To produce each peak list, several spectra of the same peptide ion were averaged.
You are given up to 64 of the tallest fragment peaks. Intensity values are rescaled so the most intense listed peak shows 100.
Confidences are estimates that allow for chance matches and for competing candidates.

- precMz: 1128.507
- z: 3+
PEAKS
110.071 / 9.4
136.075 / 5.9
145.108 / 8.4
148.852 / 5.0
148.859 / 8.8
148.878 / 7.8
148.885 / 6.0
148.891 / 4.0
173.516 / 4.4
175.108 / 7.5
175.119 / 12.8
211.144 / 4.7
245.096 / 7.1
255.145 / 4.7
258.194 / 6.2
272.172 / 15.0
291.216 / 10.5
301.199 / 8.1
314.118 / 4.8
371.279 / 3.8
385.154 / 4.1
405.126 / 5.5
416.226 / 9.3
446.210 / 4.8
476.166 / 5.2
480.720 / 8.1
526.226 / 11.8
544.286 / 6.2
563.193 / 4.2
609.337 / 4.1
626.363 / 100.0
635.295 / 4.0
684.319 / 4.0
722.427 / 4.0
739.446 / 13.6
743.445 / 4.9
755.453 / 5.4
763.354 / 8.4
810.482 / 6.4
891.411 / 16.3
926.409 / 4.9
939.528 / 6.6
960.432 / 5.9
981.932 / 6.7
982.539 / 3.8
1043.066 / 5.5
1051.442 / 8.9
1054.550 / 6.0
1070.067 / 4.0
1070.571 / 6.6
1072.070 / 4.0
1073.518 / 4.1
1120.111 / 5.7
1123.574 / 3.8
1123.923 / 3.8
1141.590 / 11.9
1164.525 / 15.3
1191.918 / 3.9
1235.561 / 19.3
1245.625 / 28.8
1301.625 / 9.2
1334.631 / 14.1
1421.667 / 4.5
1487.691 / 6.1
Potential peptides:
* [iTRAQ4plex]-GVSSC[Carbamidomethyl]QQC[Carbamidomethyl]LAVSPM[Oxidation]C[Carbamidomethyl]AWC[Carbamidomethyl]SDEALPLGSPR [fairly confident, 95%]
PTMs: an iTRAQ 4-plex tag on the N-terminus, carbamidomethylation on C5, carbamidomethylation on C8, oxidation on M14, carbamidomethylation on C15 and carbamidomethylation on C18; Molecular formula: C136[13C]3H223N40[15N]O47S5; Intensity explained: 62%
Ions assigned: 626.363 y6, 1235.561 b10, 891.411 b7, 1164.525 b9, 272.172 y2, 1334.631 b11, 739.446 y7, 175.119 y1, 1141.590 y11, 416.226 y4, 1301.625 y12, 1051.442 b8, 763.354 b6, 145.108 tag ion, 301.199 b2, 245.096 int(PM[Oxidation]), 981.932 y17(2+), 939.528 y9, 810.482 y8, 1487.691 y13, 1054.550 y10, 405.126 int(PM[Oxidation]C[Carbamidomethyl]), 476.166 int(PM[Oxidation]C[Carbamidomethyl]A), 255.145 y2-NH3, 211.144 int(LP), 1421.667 b12, 609.337 y6-NH3, 635.295 b5, 722.427 y7-NH3, 1123.574 y11-H2O

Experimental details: This one is from Plasmodium falciparum. These are HCD spectra.